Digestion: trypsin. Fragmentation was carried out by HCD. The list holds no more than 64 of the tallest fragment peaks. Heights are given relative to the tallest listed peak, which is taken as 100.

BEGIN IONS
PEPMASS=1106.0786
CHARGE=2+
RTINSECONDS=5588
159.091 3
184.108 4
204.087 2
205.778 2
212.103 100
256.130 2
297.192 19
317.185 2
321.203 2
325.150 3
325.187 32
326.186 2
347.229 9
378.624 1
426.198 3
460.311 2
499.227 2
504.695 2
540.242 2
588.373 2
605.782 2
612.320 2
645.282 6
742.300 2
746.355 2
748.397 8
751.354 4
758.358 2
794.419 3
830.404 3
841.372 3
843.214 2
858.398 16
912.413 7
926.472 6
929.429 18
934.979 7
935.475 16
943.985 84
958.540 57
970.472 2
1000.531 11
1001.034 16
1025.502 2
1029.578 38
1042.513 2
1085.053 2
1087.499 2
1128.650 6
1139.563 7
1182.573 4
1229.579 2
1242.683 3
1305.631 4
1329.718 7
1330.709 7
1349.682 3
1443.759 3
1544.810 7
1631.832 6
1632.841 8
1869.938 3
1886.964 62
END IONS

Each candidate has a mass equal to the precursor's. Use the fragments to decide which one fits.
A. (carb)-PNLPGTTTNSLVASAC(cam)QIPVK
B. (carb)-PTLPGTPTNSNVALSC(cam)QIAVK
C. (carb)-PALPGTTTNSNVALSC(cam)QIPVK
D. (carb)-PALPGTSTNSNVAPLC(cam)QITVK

Selected: D, (carb)-PALPGTSTNSNVAPLC(cam)QITVK. b and y ions matched in the spectrum: 1 for A, 0 for B, 6 for C and 18 for D.

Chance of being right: 0.99
Labelled peaks: [(184.108, "a2"), (212.103, "b2"), (256.130, "int. PGT"), (297.192, "a3"), (325.187, "b3"), (347.229, "y3"), (460.311, "y4"), (588.373, "y5"), (612.320, "int. PLC(cam)QI"), (748.397, "y6"), (934.979, "y18-H2O(2+)"), (935.475, "y18-NH3(2+)"), (943.985, "y18(2+)"), (958.540, "y8"), (1000.531, "y19(2+)"), (1001.034, "y19(2+) iso1"), (1029.578, "y9"), (1128.650, "y10"), (1182.573, "b12"), (1242.683, "y11"), (1329.718, "y12"), (1443.759, "y13"), (1544.810, "y14"), (1631.832, "y15"), (1632.841, "y15 iso1"), (1869.938, "y18-NH3"), (1886.964, "y18")]